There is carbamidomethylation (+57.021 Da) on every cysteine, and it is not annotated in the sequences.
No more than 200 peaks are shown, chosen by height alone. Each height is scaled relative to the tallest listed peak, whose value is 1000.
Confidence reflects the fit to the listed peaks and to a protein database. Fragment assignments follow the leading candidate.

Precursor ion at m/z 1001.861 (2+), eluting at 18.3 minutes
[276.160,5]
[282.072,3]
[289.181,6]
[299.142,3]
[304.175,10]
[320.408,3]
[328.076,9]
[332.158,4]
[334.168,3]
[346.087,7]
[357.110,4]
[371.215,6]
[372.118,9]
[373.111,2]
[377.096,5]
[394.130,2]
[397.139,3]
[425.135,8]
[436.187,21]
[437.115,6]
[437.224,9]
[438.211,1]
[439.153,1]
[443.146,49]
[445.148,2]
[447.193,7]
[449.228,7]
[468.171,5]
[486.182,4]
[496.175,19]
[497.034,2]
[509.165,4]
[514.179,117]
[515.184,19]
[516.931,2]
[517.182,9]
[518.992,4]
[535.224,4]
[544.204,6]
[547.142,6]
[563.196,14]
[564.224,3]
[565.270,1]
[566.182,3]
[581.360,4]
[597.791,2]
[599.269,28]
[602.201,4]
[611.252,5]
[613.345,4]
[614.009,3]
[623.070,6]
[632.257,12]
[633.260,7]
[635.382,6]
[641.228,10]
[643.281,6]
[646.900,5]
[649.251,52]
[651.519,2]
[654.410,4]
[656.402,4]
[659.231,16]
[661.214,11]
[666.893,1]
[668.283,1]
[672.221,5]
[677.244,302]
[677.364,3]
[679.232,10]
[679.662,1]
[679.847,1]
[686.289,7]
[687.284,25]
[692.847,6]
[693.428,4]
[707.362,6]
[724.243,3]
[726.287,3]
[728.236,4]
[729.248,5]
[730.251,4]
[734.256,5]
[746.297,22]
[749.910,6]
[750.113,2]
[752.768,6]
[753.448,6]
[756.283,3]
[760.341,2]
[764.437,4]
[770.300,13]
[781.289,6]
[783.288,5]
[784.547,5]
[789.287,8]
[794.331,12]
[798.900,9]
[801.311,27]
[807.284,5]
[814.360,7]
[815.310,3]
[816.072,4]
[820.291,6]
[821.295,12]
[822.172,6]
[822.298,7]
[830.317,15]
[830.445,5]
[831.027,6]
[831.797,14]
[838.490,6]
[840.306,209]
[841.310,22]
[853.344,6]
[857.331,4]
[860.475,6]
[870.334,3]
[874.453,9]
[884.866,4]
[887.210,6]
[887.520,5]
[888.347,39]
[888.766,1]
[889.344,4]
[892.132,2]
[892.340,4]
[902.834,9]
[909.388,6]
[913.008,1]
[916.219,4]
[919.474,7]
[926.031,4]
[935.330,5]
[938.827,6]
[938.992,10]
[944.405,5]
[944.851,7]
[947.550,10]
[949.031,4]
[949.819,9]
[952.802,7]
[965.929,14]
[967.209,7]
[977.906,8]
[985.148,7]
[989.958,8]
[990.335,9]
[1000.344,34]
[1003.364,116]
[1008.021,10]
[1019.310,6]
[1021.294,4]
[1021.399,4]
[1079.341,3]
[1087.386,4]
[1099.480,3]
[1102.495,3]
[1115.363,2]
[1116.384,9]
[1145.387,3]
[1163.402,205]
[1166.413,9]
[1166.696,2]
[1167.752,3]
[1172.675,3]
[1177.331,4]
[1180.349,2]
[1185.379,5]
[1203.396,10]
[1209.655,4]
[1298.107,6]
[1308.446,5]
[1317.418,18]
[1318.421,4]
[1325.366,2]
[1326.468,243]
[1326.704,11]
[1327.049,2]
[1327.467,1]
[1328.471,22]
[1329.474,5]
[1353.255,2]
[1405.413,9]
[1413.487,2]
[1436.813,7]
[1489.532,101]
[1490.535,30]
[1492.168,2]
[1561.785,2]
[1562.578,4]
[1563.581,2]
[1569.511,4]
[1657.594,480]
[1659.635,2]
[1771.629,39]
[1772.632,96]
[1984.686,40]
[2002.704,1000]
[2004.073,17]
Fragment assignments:
- y2 +EK, 276.160
- y3 +C, 436.187
- y5 +SY, 686.289
- y6 +D, 801.311
- y7 +S, 888.347
- y9 +CD, 1163.402
- y10 +Y, 1326.468
- y11 +Y, 1489.532
- y14 +DPA, 1772.632
- b3 +DDD, 346.087
- b4 +P, 443.146
- b5 +A, 514.179
- b6 +Y, 677.244
- b7 +Y, 840.306
- b9 +CD, 1115.363
- b11 +SD, 1317.418
- y7-H2O, 870.334
- y9-H2O, 1145.387
- y10-H2O, 1308.446
- y15-H2O++, 935.330
- b3-H2O, 328.076
- b4-H2O, 425.135
- b5-H2O, 496.175
- b6-H2O, 659.231
- a5, 486.182
- a6, 649.251
- precursor, 2002.704
- b5 iso1, 515.184
- b7 iso1, 841.310
- y7 iso1, 889.344
- b11 iso1, 1318.421
- y10 iso1, 1327.467
- y11 iso1, 1490.535
Matches:
- DDDPAYYCDSDSYCEK (prob. 99%)
PTMs: only the fixed ones
Calculated monoisotopic mass: 2001.6881 Da
Backbone bonds with an ion: 11 of 15
Organism: Phytophthora nicotianae
Termini: one end was not made by the enzyme

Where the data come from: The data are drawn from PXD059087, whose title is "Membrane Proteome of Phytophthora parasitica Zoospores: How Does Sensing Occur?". The sample was prepared from Phytophthora nicotianae. The sample: material: zoospore flagella membrane fraction; time: zoospore stage; medium: V8 liquid medium, then 2% water agar for 7 days, zoospores released in water; extract: membrane-enriched (Mem-PER), SDS-PAGE gel band in-gel tryptic digest. Protease for the digest: trypsin. Instrument used: timsTOF Pro.